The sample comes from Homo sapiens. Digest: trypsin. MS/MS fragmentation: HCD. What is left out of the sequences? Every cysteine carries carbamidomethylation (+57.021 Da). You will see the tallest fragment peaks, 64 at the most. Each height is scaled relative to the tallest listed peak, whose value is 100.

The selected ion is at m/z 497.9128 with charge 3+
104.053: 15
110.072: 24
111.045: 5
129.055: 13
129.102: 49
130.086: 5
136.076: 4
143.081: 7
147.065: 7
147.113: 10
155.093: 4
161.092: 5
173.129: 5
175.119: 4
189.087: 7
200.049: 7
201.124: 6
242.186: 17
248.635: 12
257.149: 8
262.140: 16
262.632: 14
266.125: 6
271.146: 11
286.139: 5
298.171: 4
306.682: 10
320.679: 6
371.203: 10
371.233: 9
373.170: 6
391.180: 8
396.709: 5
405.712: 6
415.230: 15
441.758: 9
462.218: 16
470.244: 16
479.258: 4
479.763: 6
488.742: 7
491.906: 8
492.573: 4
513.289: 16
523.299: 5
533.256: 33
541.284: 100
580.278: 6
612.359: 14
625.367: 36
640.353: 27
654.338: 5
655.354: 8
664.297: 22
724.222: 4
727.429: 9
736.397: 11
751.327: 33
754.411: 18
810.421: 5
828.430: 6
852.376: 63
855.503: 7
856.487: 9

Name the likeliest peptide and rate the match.
1. ARGGQAVTSMAAEDK (99%)

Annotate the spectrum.
b6 at 541.284, y8 at 852.376, y1-H2O at 129.102, y7 at 751.327, y5 at 533.256, b7 at 640.353, y6 at 664.297, y2 at 262.140, y4 at 462.218, b5 at 470.244, a6 at 513.289, immonium M at 104.053, b6-NH3 2+ at 262.632, a7 at 612.359, b6 2+ at 271.146, b8 2+ at 371.203, y1 at 147.113, p-H2O 3+ at 491.906, y3 at 391.180, internal TS at 189.087, internal AA at 143.081, b9 at 828.430, y3-H2O at 373.170, b7 2+ at 320.679, b9-H2O 2+ at 405.712, internal VT at 201.124, internal TS-CO at 161.092, internal VT-CO at 173.129, b9-H2O at 810.421, y1-NH3 at 130.086